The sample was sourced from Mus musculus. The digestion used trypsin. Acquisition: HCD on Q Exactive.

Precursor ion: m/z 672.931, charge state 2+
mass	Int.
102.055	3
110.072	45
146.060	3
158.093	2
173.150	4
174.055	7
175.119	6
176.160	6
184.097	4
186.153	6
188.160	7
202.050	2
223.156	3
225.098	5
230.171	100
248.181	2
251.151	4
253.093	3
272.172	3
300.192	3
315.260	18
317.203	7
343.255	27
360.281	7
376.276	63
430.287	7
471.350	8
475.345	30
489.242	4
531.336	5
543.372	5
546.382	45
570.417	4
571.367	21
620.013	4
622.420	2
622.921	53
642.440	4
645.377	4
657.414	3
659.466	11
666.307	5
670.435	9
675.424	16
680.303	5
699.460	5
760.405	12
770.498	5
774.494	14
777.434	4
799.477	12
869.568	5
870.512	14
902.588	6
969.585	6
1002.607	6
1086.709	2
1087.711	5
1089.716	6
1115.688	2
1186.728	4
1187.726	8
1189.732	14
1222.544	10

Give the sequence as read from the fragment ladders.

A neutral mass of 1343.847 Da follows from the precursor at m/z 672.931 with charge 2+.

The y series goes from the C-terminus, and its starting value is water plus a proton (19.018):
y1 376.276: +357.258 = K(+229.16)
y2 475.345: +99.069 = V
y3 546.382: +71.037 = A
y4 675.424: +129.042 = E
y5 774.494: +99.070 = V
y(n) 1002.607: +228.113 = a gap that could be D + L/I, or E + V, or M + P
Between the last y ion and the whole peptide (MH+): 342.25 = L/I with the terminal +229.16

The b ions, taken from the N-terminus, build up from a proton (1.007):
b1 343.255: +342.248 = L/I with the terminal +229.16
b(n) 571.367: +228.112 = a gap that could be D + L/I, or E + V, or M + P
b(n) 670.435: +99.068 = V
b(n) 799.477: +129.042 = E
b(n) 870.512: +71.035 = A
b(n) 969.585: +99.073 = V
Mass difference, last b ion to MH+ minus H2O: 357.26 = K(+229.16)

From these steps alone: [+229.1629]-L[228.112]VEAVK[+229.1629]. Read L as L or I.

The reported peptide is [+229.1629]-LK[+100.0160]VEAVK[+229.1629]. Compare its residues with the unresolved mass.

228.112: K[+100.0160], 228.111 by calculation
Peptide mass: 1343.843 Da (calculated).

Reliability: high, 90%
Peak labels:
  102.06 imm E
  230.17 cleaved tag
  315.26 a(1)
  343.26 b(1)
  376.28 y(1)
  475.35 y(2)
  543.37 a(2)
  546.38 y(3)
  571.37 b(2)
  642.44 a(3)
  657.41 y(4)-H2O
  670.44 b(3)
  675.42 y(4)
  774.49 y(5)
  799.48 b(4)
  870.51 b(5)
  969.59 b(6)
  1002.61 y(6)